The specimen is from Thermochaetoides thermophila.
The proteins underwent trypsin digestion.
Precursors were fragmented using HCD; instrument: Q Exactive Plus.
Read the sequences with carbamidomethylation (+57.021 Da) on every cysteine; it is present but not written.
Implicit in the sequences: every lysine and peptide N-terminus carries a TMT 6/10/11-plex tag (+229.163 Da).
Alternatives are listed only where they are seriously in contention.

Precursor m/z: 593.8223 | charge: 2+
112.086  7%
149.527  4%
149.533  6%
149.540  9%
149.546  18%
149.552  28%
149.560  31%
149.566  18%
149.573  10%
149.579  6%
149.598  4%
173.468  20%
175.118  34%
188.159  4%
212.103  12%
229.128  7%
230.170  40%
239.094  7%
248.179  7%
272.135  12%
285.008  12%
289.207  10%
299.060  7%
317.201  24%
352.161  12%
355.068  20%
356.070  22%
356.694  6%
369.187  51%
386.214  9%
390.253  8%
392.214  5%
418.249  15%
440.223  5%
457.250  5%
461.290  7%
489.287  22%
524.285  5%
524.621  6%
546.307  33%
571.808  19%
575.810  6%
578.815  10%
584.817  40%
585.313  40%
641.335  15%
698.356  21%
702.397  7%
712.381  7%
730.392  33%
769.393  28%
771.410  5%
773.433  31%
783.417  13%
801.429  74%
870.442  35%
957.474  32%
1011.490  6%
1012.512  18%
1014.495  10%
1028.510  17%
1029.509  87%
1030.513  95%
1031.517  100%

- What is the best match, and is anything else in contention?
  STAGPSAPNR (confidence 99%)

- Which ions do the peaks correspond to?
  112.09 = imm R-17, 175.12 = y1, 212.10 = int. PN, 230.17 = cleaved tag, 272.14 = y2-17, 289.21 = a1, 317.20 = b1, 369.19 = y3-17, 386.21 = y3, 390.25 = a2, 418.25 = b2, 440.22 = y4-17, 457.25 = y4, 461.29 = a3, 489.29 = b3, 546.31 = b4, 584.82 = prec-18^2, 585.31 = prec-17^2, 641.34 = y6, 698.36 = y7, 702.40 = a6, 712.38 = b6-18, 730.39 = b6, 769.39 = y8, 773.43 = a7, 783.42 = b7-18, 801.43 = b7, 870.44 = y9

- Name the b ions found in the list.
  b1, b2, b3, b4, b6 and b7.

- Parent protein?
  PPM-type phosphatase domain-containing protein (CTHT_0006930, G0RYJ6, Chaetomium thermophilum), residues 44 to 53.

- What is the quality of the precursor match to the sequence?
  From the calculated m/z, 593.8225, an error of -0.4 ppm follows.